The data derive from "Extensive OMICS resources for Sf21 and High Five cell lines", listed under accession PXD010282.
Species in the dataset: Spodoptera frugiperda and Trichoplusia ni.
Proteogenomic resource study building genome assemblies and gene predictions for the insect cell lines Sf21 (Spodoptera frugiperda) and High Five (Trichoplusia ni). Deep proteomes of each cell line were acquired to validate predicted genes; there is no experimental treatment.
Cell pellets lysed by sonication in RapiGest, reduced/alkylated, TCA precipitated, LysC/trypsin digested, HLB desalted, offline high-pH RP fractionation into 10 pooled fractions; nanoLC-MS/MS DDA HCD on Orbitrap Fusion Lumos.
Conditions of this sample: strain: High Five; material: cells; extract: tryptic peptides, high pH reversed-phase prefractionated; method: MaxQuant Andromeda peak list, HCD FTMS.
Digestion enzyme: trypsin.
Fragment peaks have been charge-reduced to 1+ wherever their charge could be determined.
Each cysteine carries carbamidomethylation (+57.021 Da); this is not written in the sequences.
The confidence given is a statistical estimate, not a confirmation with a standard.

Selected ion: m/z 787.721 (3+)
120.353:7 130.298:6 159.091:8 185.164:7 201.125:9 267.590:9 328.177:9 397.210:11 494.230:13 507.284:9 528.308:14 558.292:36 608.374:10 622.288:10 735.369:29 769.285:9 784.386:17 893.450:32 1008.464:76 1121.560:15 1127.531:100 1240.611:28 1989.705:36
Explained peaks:
- 494.230: y4
- 622.288: y5 +Q
- 735.369: y6 +L
- 893.450: y8 +SA
- 1008.464: y9 +D
- 1121.560: y10 +L
- 558.292: b5
- 328.177: b6 2+ +P
- 784.386: b7 +E
- 1127.531: b10 +LDD
- 1240.611: b11 +L
Possible peptides:
* KTNVDPELDDLLDSALQDMTK - 0.99
Mods: none | Theoretical neutral mass: 2360.1417 Da | Bonds covered: 10 of 20 | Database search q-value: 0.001 | Source protein: Peroxin-19 (LOC113502380, A0A7E5WH76) | Organism: Trichoplusia ni